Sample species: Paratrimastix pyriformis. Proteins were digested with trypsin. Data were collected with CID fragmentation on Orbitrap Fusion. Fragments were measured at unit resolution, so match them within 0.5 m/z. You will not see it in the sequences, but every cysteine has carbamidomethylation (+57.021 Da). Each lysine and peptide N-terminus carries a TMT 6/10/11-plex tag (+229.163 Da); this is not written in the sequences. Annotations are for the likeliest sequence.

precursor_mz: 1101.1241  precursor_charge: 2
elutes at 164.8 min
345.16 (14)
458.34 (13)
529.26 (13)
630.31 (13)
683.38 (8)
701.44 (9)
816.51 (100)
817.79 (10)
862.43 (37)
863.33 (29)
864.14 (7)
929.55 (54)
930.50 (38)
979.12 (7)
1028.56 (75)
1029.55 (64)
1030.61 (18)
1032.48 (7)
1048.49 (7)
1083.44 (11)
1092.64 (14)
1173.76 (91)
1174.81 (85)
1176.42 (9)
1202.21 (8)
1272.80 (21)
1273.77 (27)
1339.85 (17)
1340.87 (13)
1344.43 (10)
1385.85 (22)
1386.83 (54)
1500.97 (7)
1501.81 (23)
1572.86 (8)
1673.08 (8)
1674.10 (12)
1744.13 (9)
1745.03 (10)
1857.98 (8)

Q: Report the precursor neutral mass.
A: 2200.234 Da, found by subtracting 1.00728 from the m/z and multiplying the difference by 2.

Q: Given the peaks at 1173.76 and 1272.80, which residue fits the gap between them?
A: Measured gap 99.04 versus residue mass 99.07: a match to valine (V).

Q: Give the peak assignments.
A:
y7 862.43
y10 1173.76
y11 1272.80
y12 1385.85
y13 1500.97
y15 1673.08
y16 1744.13
b1 345.16
b2 458.34
b3 529.26
b4 630.31
b5 701.44
b6 816.51
b7 929.55
b8 1028.56
b11 1339.85
b5-H2O 683.38
b7 isotope 930.50
y10 isotope 1174.81
b11 isotope 1340.87
y16 isotope 1745.03

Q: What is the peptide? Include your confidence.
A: DIATADLVPVDLNAILYR
Confidence: very strong, 99%

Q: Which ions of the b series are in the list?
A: b1, b2, b3, b4, b5, b6, b7, b8 and b11.

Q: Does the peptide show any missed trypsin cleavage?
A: The peptide contains none.

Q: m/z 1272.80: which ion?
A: At m/z 1272.80 the ion is y11, which denotes the last 11 residues (VPVDLNAILYR), charge 1+.

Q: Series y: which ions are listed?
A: y7, y10, y11, y12, y13, y15 and y16.